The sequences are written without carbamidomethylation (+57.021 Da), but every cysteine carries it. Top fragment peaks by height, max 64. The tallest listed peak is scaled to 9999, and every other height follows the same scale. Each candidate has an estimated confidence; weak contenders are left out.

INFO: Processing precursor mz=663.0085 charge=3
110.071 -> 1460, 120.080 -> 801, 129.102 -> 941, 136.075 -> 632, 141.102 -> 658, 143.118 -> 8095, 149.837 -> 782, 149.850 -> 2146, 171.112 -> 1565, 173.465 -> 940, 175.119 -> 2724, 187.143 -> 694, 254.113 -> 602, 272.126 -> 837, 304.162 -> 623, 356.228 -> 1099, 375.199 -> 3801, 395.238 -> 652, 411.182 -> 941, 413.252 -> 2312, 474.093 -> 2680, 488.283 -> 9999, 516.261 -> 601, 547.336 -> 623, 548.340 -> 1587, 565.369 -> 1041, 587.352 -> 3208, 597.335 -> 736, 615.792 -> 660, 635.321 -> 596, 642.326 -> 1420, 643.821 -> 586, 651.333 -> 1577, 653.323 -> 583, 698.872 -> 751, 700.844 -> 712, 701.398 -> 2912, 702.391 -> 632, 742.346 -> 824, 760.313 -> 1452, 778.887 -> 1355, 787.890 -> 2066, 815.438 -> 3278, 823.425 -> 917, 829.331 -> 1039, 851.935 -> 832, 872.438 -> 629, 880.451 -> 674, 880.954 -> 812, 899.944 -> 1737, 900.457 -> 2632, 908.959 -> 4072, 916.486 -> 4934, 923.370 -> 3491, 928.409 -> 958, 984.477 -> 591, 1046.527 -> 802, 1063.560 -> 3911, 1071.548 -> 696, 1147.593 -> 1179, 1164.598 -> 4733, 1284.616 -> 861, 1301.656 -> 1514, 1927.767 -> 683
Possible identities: {"GLK[GG]CLHTFTNNVIAER": "99%"}
Modifications: a diglycine remnant of ubiquitin on K3
Monoisotopic mass: 1986.0105 Da
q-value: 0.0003
Identified fragments: 175.119 y1, 304.162 y2, 375.199 y3, 488.283 y4, 587.352 y5, 701.398 y6, 815.438 y7, 916.486 y8, 1063.560 y9, 1164.598 y10, 1301.656 y11, 651.333 y11++, 787.890 y13++, 908.959 y14++, 171.112 b2, 413.252 b3, 823.425 b6, 1071.548 b8, 643.821 b10++, 700.844 b11++, 1046.527 y9-NH3, 642.326 y11-H2O++, 698.872 y12-H2O++, 778.887 y13-H2O++, 899.944 y14-H2O++, 900.457 y14-NH3++, 395.238 b3-H2O, 143.118 a2, 356.228 internal LK[GG], 411.182 internal CLH, 516.261 internal LK[GG]C, 653.323 internal K[GG]CLH, 110.071 Imm-H, 120.080 Imm-F

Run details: Sample origin: Mus musculus. Experimental condition: material: liver tissue; health: hepatocellular carcinoma. Enzyme: trypsin. Fragment spectra were generated by HCD and measured on Orbitrap Fusion.